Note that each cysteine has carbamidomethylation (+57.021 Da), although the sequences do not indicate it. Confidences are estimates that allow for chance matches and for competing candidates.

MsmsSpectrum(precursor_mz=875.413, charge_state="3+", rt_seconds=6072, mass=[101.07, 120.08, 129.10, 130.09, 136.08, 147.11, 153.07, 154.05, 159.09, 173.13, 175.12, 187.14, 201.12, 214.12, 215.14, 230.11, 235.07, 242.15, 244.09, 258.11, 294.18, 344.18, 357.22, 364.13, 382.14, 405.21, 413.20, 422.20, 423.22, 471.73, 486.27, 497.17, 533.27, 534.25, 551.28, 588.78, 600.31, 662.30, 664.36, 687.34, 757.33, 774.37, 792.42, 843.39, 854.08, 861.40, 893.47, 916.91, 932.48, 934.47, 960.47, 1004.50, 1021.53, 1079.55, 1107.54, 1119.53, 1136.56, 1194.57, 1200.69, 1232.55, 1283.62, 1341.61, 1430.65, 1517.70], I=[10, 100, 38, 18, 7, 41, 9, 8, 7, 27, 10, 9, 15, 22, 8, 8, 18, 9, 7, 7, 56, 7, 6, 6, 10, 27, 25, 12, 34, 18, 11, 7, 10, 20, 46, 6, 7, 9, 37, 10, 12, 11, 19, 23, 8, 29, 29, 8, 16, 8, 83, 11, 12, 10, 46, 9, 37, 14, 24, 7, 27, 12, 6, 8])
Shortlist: {"RTVEGGSSSVFSM[Oxidation]FDQTQIQEFK": 0.99}
Mods: oxidation on M13; Chemical formula: C113H174N30O40S; Protein's organism: Homo sapiens
Annotated peaks: y1+ 147.11 | y2+ 294.18 | y3+ 423.22 | y4+ 551.28 | y5+ 664.36 | y6+ 792.42 | y7+ 893.47 | y8+ 1021.53 | y9+ 1136.56 | y10+ 1283.62 | y11+ 1430.65 | y12+ 1517.70 | b3+ 357.22 | b4+ 486.27 | b6+ 600.31 | b7+ 687.34 | b7++ 344.18 | b8+ 774.37 | b9+ 861.40 | b10+ 960.47 | b11+ 1107.54 | b12+ 1194.57 | b13+ 1341.61 | b17++ 916.91 | y1-H2O+ 129.10 | y1-NH3+ 130.09 | y3-H2O+ 405.21 | y4-H2O+ 533.27 | y4-NH3+ 534.25 | y8-NH3+ 1004.50 | y9-NH3+ 1119.53 | b9-H2O+ 843.39 | b9-H2O++ 422.20 | b10-H2O++ 471.73 | b12-H2O++ 588.78 | b13-H2O++ 662.30 | a10+ 932.48 | a11+ 1079.55 | precursor-CH4SO+++ 854.08 | TV-CO internal 173.13 | TV internal 201.12 | QT internal 230.11 | SM[Oxidation] internal 235.07 | QI internal 242.15 | DQ internal 244.09 | QE internal 258.11 | FSM[Oxidation]-H2O internal 364.13 | FSM[Oxidation] internal 382.14 | SM[Oxidation]FD internal 497.17 | imm. Q 101.07 | imm. F 120.08

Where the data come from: The sample was taken from Homo sapiens. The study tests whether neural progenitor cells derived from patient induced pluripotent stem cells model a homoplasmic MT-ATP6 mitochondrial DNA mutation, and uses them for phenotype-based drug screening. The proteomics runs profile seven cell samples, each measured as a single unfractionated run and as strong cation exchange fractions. Recorded for this sample: method: strong cation exchange fractionation; extract: strong cation exchange peptide fraction; fraction: SCX fraction 5. Peptides were produced with trypsin as the protease. Fragmentation was carried out by HCD.